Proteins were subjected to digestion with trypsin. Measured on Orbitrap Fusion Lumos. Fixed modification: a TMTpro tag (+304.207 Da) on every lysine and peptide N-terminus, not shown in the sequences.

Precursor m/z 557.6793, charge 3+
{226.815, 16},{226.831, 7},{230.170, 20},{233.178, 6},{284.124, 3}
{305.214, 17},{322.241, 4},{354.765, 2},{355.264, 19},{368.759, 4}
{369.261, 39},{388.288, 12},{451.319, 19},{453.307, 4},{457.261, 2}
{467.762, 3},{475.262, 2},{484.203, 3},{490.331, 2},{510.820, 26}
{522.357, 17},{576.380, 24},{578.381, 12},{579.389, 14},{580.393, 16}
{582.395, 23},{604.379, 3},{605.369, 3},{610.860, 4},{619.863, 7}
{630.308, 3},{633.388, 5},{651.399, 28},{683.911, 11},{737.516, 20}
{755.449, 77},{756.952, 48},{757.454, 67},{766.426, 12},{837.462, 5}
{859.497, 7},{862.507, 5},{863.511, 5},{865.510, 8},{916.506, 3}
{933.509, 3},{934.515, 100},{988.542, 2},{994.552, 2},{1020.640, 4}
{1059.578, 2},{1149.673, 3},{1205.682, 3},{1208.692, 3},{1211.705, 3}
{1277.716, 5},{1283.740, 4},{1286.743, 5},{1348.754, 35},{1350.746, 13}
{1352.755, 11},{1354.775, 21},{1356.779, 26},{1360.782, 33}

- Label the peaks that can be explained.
  451.319: y1 +K; 522.357: y2 +A; 651.399: y3 +E; 766.426: y4 +D; 837.462: y5 +A; 934.515: y6 +P; 467.762: y6++; 737.516: b1 +K; 369.261: b1++; 453.307: b3++ +PA; 1020.640: b4 +D; 510.820: b4++; 1149.673: b5 +E; 610.860: b6++ +A; 633.388: y3-H2O; 916.506: y6-H2O; 284.124: int. PAD; 484.203: int. PADEA; 305.214: intact tag

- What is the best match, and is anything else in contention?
  KPADEAK (confident, 99%)

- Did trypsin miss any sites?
  Missed sites: 0.